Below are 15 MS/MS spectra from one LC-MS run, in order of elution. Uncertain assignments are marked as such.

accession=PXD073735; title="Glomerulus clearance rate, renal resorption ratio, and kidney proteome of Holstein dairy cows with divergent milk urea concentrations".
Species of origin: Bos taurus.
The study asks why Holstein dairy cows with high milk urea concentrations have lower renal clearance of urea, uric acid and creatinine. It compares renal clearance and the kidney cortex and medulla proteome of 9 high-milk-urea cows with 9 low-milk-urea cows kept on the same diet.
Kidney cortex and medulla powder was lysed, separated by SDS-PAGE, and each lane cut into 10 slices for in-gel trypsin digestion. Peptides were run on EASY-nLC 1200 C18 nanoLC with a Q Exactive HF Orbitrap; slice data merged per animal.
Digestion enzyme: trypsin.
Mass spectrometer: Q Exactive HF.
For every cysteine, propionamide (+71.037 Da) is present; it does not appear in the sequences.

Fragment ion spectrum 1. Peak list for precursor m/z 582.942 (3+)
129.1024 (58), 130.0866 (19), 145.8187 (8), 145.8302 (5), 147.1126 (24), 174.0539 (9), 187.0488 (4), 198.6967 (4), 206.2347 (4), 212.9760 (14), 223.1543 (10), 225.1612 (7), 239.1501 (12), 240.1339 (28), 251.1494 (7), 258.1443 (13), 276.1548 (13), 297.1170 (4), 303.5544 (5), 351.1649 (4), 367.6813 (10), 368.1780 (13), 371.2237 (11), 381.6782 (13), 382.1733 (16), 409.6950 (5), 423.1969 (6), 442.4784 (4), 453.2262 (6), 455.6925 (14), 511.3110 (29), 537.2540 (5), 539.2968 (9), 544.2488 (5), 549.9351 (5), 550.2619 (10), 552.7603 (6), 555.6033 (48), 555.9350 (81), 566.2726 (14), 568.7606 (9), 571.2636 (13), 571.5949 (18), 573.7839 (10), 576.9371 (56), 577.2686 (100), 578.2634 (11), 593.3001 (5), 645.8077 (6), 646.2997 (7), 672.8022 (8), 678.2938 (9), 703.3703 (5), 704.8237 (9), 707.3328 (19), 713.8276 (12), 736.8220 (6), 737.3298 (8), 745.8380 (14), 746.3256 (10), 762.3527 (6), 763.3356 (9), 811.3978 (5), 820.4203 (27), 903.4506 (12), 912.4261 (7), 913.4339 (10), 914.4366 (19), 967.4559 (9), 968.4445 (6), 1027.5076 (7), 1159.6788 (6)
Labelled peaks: 147.1126 y1; 276.1548 y2; 707.3328 y5; 820.4203 y6; 967.4559 y7; 552.7603 y8 2+; 745.8380 y11 2+; 129.1024 y1-H2O; 130.0866 y1-NH3; 258.1443 y2-H2O; 903.4506 y7-CH4SO; 544.2488 y8-NH3 2+; 672.8022 y10-NH3 2+; 736.8220 y11-H2O 2+; 239.1501 b2-H2O; 240.1339 b2-NH3; 762.3527 b6-H2O; 763.3356 b6-NH3; 381.6782 b6-H2O 2+; 382.1733 b6-NH3 2+; 455.6925 b7-NH3 2+; 568.7606 b9-H2O 2+; 678.2938 b10-NH3 2+; 576.9371 precursor-H2O 3+; 577.2686 precursor-NH3 3+; 737.3298 y11-H2O 2+ M+1
Rank 1: QKEQEHM(+15.99)INW(+31.99)VEK, probability 85%; alternatively other, probability 15%

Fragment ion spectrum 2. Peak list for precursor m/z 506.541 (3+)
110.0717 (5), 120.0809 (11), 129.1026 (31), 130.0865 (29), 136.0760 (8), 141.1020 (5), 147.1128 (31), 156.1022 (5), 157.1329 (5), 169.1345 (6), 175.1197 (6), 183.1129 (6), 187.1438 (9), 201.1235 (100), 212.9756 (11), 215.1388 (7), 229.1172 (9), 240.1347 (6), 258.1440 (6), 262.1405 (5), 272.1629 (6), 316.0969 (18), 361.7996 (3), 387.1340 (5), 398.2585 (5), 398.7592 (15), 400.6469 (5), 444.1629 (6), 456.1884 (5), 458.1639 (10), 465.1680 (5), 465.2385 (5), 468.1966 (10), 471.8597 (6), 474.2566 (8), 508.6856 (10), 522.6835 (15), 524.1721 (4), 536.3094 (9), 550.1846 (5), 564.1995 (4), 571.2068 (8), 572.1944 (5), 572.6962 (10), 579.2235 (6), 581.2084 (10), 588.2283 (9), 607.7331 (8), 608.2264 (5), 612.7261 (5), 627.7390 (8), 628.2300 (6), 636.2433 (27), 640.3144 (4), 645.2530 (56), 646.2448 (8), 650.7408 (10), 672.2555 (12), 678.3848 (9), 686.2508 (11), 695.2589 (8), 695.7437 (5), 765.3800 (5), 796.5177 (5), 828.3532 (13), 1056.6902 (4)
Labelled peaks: 147.1128 y1; 262.1405 y2; 201.1235 b2; 636.2433 b5; 628.2300 b10 2+; 129.1026 y1-H2O; 130.0865 y1-NH3; 183.1129 b2-H2O
Rank 1: SLCSCSDDCKDK as its M+1 isotope, probability 50%; alternatively other, probability 50%

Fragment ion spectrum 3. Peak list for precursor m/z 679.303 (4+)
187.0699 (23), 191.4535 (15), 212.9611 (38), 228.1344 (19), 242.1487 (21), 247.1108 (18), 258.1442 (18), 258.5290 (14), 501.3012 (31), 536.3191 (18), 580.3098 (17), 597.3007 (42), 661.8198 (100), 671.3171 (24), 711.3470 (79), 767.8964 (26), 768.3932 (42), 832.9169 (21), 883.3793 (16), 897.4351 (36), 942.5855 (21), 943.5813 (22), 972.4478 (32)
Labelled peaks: 580.3098 y5; 597.3007 y11 2+; 661.8198 y12 2+; 711.3470 y13 2+; 767.8964 y14 2+; 187.0699 b2; 258.1442 y2-NH3; 897.4351 y16-NH3 2+; 768.3932 y14 2+ M+1
Rank 1: EGEDQTQDM(+15.99)ELVETRPSGDGTFQK as its M+1 isotope, probability 90%

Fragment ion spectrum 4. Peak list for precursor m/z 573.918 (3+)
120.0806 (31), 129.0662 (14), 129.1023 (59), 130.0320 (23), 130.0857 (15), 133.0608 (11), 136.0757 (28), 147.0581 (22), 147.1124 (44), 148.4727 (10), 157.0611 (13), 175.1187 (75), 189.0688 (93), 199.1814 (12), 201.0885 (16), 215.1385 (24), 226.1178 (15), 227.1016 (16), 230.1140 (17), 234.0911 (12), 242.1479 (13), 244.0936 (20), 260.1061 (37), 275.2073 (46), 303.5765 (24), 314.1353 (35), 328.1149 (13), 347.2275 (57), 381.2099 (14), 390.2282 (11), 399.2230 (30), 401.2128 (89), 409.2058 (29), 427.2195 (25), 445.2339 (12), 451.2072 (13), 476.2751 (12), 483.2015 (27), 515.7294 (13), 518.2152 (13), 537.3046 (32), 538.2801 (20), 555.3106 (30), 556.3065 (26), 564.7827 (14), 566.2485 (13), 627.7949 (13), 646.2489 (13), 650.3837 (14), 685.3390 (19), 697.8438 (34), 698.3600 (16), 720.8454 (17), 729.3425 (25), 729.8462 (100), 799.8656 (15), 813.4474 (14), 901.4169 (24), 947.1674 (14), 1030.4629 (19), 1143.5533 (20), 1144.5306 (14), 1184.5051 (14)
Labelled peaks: 175.1187 y1; 401.2128 y3; 538.2801 y4; 685.3390 y5; 901.4169 y7; 451.2072 y7 2+; 1030.4629 y8; 515.7294 y8 2+; 1143.5533 y9; 729.3425 y12 2+; 627.7949 y10-NH3 2+; 147.0581 a1; 234.0911 a2; 120.0806 imm F; 729.8462 y12 2+ M+1
Rank 1: CSADQLEDTFHPER as its M+1 isotope, probability 99%

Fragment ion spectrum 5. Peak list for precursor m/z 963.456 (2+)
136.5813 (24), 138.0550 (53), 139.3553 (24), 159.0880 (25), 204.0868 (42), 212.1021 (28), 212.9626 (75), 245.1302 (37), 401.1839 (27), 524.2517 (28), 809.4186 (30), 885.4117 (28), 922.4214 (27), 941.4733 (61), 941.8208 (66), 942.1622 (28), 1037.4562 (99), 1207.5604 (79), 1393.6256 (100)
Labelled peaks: 922.4214 y7; 1037.4562 y8; 1207.5604 y10; 1393.6256 y12; 245.1302 b2; 401.1839 b4-H2O
Rank 1: IMSSIGEGIDFSQEQQR as its M+1 isotope, probability 90%

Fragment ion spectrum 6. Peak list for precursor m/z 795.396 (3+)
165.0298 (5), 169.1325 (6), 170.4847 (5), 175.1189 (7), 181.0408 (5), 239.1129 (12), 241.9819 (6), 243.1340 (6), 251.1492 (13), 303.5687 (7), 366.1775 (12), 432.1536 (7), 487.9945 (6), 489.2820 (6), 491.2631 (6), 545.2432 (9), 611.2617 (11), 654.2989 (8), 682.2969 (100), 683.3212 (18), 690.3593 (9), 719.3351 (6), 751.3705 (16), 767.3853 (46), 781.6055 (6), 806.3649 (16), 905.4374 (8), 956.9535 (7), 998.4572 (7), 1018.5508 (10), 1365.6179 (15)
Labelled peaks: 175.1189 y1; 489.2820 y4; 719.3351 y6; 806.3649 y7; 905.4374 y8; 1365.6179 y12; 683.3212 y12 2+; 1018.5508 b9
Rank 1: TKEIFTNLAPFSEVSDDGEKR as its M+1 isotope, probability 85%; alternatively TKEIFTN(+0.98)LAPFSEVSDDGEKR, probability 5%
Deamidation and a 13C precursor both add about 1 Da.

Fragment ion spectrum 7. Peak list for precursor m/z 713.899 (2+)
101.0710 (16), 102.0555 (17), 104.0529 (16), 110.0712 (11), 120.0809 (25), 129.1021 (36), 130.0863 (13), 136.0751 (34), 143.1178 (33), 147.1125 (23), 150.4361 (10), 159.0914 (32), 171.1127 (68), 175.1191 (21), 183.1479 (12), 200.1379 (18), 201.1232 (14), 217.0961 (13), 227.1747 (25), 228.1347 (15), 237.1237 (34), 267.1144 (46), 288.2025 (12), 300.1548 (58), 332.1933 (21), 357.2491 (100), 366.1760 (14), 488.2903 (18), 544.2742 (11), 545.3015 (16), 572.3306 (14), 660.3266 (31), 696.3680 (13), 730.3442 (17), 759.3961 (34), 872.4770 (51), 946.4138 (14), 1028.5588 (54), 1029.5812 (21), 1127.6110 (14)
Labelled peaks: 147.1125 y1; 332.1933 y3; 545.3015 y5; 660.3266 y6; 759.3961 y7; 872.4770 y8; 1028.5588 y10; 171.1127 b2; 300.1548 b3; 129.1021 y1-H2O; 130.0863 y1-NH3; 143.1178 a2; 101.0710 imm Q; 102.0555 imm E
Rank 1: GLEVGVLVN(+0.98)NVGQK, probability 95%

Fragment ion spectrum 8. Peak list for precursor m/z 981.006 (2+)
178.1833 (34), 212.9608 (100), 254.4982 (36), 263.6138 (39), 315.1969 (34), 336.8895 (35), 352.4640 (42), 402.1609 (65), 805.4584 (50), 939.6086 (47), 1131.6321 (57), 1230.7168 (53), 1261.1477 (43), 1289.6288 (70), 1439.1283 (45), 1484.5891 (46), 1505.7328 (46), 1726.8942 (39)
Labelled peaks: 805.4584 y7; 1131.6321 y10; 1230.7168 y11; 402.1609 b4
Rank 1: DASQQSNVNLVN(+0.98)AM(+15.99)LLVK, probability 50%; alternatively other, probability 50%

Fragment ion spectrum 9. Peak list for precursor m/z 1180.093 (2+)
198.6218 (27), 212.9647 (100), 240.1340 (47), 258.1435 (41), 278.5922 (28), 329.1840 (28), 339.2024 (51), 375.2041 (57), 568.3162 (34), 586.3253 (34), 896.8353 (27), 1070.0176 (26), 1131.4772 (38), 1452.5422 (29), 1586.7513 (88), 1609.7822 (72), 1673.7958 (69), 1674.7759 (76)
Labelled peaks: 375.2041 y3; 1586.7513 y13; 1673.7958 y14; 258.1435 b3; 1609.7822 y14-CH4SO; 240.1340 b3-H2O; 339.2024 b4-H2O
Rank 1: GVTVQTVSPFLVETNM(+15.99)TYPMK as its M+1 isotope, probability 90%

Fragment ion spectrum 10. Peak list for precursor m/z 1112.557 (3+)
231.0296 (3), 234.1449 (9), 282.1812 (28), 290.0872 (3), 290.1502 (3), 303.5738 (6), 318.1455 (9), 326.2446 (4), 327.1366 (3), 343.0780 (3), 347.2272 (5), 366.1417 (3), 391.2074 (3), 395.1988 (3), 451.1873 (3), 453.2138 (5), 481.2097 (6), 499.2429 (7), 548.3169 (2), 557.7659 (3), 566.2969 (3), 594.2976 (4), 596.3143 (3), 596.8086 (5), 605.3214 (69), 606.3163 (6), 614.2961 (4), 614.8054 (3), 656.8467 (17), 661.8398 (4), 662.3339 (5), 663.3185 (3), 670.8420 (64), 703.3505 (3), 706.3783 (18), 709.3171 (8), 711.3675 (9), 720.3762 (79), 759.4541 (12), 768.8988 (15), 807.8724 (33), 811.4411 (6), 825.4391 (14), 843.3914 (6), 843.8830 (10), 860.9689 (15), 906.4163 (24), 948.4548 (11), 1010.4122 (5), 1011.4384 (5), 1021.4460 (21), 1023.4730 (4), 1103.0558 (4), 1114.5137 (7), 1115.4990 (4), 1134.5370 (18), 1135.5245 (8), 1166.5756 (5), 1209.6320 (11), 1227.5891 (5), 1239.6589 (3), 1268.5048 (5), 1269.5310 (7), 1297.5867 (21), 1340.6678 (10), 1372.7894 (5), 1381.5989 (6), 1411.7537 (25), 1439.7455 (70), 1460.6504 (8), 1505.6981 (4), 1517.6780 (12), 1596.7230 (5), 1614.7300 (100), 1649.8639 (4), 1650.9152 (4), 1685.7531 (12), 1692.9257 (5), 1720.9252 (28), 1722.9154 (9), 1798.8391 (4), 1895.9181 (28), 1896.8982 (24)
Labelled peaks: 234.1449 y2; 347.2272 y3; 605.3214 y5; 906.4163 y7; 1021.4460 y8; 1134.5370 y9; 1297.5867 y10; 1460.6504 y11; 1517.6780 y12; 1614.7300 y13; 807.8724 y13 2+; 1685.7531 y14; 843.3914 y14 2+; 1798.8391 y15; 1895.9181 y16; 948.4548 y16 2+; 326.2446 b3; 759.4541 b6; 1209.6320 b10; 1340.6678 b11; 670.8420 b11 2+; 1439.7455 b12; 720.3762 b12 2+; 768.8988 b13 2+; 1649.8639 b14; 825.4391 b14 2+; 1720.9252 b15; 860.9689 b15 2+; 1596.7230 y13-H2O; 596.3143 b10-H2O 2+; 596.8086 b10-NH3 2+; 661.8398 b11-H2O 2+; 662.3339 b11-NH3 2+; 711.3675 b12-H2O 2+; 1411.7537 a12; 1692.9257 a15; 282.1812 int PLA; 318.1455 int PGY; 481.2097 int PGYY; 709.3171 int PGYYLD
Rank 1: VLIYNRPHTDMVPLAPGYYLDWDEELSK as its M+1 isotope, probability 99%

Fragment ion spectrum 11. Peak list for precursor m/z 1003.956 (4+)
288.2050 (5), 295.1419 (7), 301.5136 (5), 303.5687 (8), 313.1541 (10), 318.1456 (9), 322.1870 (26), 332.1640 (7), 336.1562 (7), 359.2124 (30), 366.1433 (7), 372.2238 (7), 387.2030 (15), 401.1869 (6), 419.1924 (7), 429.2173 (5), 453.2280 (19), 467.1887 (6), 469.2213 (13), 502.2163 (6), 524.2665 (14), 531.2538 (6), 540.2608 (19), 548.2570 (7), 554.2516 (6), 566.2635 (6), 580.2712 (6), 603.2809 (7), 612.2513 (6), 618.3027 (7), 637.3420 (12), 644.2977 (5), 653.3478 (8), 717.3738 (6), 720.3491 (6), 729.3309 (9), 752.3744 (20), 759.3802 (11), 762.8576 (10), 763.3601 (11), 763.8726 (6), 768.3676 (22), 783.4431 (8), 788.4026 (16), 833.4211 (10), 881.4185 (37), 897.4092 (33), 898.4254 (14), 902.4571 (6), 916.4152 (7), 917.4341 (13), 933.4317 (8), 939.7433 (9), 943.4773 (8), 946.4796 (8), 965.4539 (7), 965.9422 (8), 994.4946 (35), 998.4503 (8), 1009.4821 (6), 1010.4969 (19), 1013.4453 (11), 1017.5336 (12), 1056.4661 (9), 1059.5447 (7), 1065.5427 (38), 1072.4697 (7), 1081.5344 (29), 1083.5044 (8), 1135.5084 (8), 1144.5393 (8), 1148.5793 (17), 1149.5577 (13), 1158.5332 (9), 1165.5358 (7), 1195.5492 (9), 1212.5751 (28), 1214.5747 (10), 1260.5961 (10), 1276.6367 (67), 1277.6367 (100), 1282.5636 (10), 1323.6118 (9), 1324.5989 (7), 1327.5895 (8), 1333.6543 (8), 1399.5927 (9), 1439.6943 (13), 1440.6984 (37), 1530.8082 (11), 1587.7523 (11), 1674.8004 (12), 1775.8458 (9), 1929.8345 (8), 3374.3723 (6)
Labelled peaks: 322.1870 y2; 453.2280 y3; 524.2665 y4; 637.3420 y5; 752.3744 y6; 881.4185 y7; 994.4946 y8; 1065.5427 y9; 1212.5751 y10; 762.8576 y13 2+; 998.4503 y18 2+; 387.2030 b4; 603.2809 b6; 917.4341 b9; 1929.8345 b18; 1158.5332 b22 2+; 1148.5793 y10-CH4SO; 1195.5492 y10-NH3; 1276.6367 y11-CH4SO; 1323.6118 y11-NH3; 1056.4661 b20-H2O 2+; 1327.5895 b26-H2O 2+; 359.2124 a4; 332.1640 int M(+15.99)AL; 763.3601 y13 2+ M+1; 1277.6367 y11-CH4SO M+1
Rank 1: MAAISESNINLCGSHCGVSIGEDGPSQM(+15.99)ALEDLAMFR as its M+1 isotope, probability 60%; alternatively MAAISESNINLCGSHCGVSIGEDGPSQMALEDLAM(+15.99)FR as its M+1 isotope, probability 25%; alternatively other, probability 15%
These differ only in where the modification sits.

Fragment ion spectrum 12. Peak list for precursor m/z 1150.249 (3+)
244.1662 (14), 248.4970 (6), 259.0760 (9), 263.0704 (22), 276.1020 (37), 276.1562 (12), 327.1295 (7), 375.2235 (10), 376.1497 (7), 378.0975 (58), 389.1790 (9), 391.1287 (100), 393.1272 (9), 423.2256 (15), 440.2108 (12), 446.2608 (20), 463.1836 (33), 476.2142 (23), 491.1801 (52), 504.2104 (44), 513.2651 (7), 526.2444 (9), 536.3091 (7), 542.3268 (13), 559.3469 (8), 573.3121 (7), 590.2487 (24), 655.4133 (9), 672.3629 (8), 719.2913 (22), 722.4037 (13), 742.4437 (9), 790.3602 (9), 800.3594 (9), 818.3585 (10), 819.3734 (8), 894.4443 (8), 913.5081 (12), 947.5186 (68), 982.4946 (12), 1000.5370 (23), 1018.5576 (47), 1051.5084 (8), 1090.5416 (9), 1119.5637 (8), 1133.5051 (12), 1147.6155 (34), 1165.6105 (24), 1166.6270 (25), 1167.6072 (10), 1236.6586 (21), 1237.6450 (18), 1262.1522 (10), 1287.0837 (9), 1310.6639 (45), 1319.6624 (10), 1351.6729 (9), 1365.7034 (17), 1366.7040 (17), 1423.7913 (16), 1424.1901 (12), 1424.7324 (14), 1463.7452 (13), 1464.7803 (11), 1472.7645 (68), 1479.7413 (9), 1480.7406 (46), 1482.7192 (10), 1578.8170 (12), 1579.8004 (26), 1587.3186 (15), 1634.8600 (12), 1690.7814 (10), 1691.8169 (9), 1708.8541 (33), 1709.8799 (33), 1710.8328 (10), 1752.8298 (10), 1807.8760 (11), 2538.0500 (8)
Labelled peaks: 244.1662 y2; 542.3268 y5; 655.4133 y6; 742.4437 y7; 913.5081 y9; 1000.5370 y10; 1147.6155 y11; 1310.6639 y12; 1262.1522 y23 2+; 1319.6624 y24 2+; 1424.7324 y26 2+; 1587.3186 y29 2+; 276.1020 b2; 391.1287 b3; 504.2104 b4; 1482.7192 b27 2+; 1578.8170 y29-NH3 2+; 259.0760 b2-NH3; 327.1295 b3-CH4SO; 440.2108 b4-CH4SO; 1807.8760 b16-H2O; 476.2142 a4; 423.2256 int DLPP; 536.3091 int PPIDL
Rank 1: M(+15.99)QDLPPIDLSLVN(+0.98)KDEEAIYFSGNSLGLQPK, probability 85%; alternatively other, probability 15%

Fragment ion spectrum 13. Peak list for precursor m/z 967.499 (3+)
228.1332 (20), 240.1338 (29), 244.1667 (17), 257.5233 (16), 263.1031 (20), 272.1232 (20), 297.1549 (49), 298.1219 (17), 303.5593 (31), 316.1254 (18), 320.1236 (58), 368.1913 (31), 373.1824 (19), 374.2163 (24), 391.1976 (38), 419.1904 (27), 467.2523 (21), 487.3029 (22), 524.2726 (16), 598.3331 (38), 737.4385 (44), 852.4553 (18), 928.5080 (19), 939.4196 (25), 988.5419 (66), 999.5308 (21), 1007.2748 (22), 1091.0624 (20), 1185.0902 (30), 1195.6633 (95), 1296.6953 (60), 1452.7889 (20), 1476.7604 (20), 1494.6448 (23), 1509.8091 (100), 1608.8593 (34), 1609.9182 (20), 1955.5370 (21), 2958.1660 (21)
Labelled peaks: 374.2163 y3; 487.3029 y4; 737.4385 y6; 852.4553 y7; 999.5308 y8; 1195.6633 y10; 598.3331 y10 2+; 1296.6953 y11; 1452.7889 y13; 1509.8091 y14; 1608.8593 y15; 988.5419 y19 2+; 263.1031 b2; 320.1236 b3; 419.1904 b4; 391.1976 a4; 228.1332 int AVG; 272.1232 int DGV; 297.1549 int PAQ; 368.1913 int PAQA; 373.1824 int GFPA
Rank 1: FDGVLGMGFPAQAVGGVTPVFDHILAQR as its M+1 isotope, probability 85%; alternatively FDGVLGMGFPAQ(+0.98)AVGGVTPVFDHILAQR, probability 15%
Deamidation and a 13C precursor both add about 1 Da.

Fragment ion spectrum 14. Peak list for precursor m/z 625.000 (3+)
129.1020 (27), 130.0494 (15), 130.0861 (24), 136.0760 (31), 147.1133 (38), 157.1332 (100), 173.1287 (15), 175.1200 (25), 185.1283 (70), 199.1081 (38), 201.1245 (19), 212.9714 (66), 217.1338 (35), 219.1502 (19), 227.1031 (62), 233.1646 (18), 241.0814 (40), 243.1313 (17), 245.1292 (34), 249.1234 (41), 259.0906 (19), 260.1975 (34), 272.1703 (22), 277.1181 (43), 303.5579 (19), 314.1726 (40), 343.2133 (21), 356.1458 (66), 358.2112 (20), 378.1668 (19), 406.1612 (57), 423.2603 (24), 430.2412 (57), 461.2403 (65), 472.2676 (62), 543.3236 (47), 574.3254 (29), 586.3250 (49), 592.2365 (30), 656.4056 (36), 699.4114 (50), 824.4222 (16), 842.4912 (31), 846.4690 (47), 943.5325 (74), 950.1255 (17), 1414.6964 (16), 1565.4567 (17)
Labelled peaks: 147.1133 y1; 260.1975 y2; 423.2603 y3; 586.3250 y4; 699.4114 y5; 846.4690 y6; 943.5325 y7; 472.2676 y7 2+; 185.1283 b2; 314.1726 b3; 461.2403 b4; 574.3254 b5; 129.1020 y1-H2O; 130.0861 y1-NH3; 157.1332 a2; 199.1081 int PE-CO; 217.1338 int PF-CO; 227.1031 int PE; 241.0814 int EE-H2O; 245.1292 int PF; 249.1234 int EF-CO; 259.0906 int EE; 277.1181 int EF; 356.1458 int PEE; 358.2112 int FLP; 136.0760 imm Y
Rank 1: AIEFLPEEPFLYYLK as its M+1 isotope, probability 99%

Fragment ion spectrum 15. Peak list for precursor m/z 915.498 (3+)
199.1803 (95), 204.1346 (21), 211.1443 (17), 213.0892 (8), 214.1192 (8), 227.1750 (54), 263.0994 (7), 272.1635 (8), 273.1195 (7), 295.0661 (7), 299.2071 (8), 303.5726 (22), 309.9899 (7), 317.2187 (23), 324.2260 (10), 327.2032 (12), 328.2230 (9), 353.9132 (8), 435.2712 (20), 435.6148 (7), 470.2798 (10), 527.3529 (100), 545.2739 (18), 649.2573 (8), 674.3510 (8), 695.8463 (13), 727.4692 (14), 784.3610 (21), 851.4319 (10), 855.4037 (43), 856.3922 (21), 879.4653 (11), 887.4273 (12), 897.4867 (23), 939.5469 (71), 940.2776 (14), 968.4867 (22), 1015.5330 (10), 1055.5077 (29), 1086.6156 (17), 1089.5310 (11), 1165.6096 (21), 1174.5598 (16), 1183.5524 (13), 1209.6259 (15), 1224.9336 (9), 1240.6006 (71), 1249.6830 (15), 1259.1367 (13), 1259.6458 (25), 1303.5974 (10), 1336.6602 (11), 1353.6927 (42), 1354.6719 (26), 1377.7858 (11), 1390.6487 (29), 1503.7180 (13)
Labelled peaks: 204.1346 y2; 317.2187 y3; 527.3529 y5; 727.4692 y7; 939.5469 y9; 470.2798 y9 2+; 1086.6156 y10; 1249.6830 y11; 1377.7858 y12; 1259.1367 y22 2+; 227.1750 b2; 328.2230 b3; 299.2071 y3-H2O; 199.1803 a2; 324.2260 int IPL; 1259.6458 y22 2+ M+1
Rank 1: LLTSSDVLDFFQKYFPDSIPLIGK as its M+1 isotope, probability 85%; alternatively LLTSSDVLDFFQ(+0.98)KYFPDSIPLIGK, probability 5%
Deamidation and a 13C precursor both add about 1 Da.